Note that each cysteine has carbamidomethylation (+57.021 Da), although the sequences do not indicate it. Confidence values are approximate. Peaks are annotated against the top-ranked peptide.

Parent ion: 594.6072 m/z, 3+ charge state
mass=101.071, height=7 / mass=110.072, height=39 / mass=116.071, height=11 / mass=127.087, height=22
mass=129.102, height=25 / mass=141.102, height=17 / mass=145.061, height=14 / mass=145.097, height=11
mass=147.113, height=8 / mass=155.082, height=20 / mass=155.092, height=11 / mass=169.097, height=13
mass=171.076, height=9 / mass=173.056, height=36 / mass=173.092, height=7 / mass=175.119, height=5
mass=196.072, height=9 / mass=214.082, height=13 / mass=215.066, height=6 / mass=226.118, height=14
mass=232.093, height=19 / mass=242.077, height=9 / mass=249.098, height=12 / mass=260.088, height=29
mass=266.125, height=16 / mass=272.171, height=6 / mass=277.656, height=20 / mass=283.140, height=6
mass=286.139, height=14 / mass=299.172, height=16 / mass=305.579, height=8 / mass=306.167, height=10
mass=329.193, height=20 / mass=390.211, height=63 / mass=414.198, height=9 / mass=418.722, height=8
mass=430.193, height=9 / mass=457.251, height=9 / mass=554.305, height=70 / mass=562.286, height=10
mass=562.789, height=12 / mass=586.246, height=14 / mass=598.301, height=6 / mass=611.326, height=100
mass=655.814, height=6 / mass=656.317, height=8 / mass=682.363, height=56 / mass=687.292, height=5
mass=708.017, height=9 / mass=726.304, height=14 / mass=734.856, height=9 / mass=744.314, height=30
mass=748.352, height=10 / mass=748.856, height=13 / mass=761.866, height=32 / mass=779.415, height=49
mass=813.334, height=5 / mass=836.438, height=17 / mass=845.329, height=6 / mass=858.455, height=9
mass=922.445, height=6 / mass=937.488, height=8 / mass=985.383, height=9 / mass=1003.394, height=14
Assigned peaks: Imm-Q at 101.071, internal GP-CO at 127.087, internal PA-CO at 141.102, a2 at 145.061, internal GP at 155.082, internal PA at 169.097, internal P(+15.99)G at 171.076, b2 at 173.056, y1 at 175.119, internal PQ at 226.118, a3 at 232.093, b3-H2O at 242.077, b3 at 260.088, y2 at 272.171, y5 2+ at 277.656, internal GPQ at 283.140, internal P(+15.99)GK at 299.172, y6 2+ at 306.167, y3 at 329.193, y8 2+ at 390.211, internal P(+15.99)GKD at 414.198, y9 2+ at 418.722, y4 at 457.251, y5 at 554.305, b13 2+ at 586.246, y6 at 611.326, y7 at 682.363, y16 2+ at 761.866, y8 at 779.415, y9 at 836.438, b9 at 845.329, y10 at 937.488, b11-H2O at 985.383, b11 at 1003.394
Possible sequences:
#1 DGSP(+15.99)GKDGDTGPAGPQGPR (confidence 70%)
Precursor neutral mass: 1780.800 Da

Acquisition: Species of origin: Mus musculus. Sample details: treatment: pulsed SILAC heavy lysine diet. Proteolysis: trypsin. The data were collected using HCD fragmentation.